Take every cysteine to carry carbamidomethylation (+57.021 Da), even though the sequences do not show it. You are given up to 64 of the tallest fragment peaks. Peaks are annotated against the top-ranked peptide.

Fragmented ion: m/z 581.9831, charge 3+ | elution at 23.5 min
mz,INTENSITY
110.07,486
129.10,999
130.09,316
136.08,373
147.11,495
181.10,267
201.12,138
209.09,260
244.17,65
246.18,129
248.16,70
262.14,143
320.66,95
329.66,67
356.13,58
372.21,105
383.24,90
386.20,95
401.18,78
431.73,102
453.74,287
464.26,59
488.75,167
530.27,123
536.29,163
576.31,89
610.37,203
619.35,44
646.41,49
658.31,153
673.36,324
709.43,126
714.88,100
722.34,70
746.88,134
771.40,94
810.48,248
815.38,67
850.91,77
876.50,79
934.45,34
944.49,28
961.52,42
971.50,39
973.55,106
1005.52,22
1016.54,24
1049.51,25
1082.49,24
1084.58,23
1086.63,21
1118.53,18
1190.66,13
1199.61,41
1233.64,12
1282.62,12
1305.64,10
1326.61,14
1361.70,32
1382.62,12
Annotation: 147.11: y1, 246.18: y2, 383.24: y3, 610.37: y5, 709.43: y6, 810.48: y7, 973.55: y8, 1086.63: y9, 401.18: b3, 658.31: b5, 329.66: b5 2+, 771.40: b6, 386.20: b6 2+, 1233.64: b10, 1361.70: b11, 129.10: y1-H2O, 130.09: y1-NH3, 320.66: b5-H2O 2+, 576.31: p-NH3 3+, 201.12: TV internal, 464.26: VVQH internal, 110.07: imm H, 136.08: imm Y
First choice: REDKELYTVVQHVK
Probability: 0.99
PTMs: none
Chemical formula: C77H126N22O24
Precursor error: -2.3 ppm
Intensity explained: 59%
Backbone bonds with an ion: 10 of 13
Taxon: Homo sapiens
Precursor neutral mass: 1742.927 Da
Residues the ladder does not order: R1-D3, K4-E5

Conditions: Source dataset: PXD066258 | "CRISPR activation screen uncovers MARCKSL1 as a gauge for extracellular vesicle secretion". The sample originates from Homo sapiens. Proteins were digested with trypsin. The data were collected using HCD fragmentation.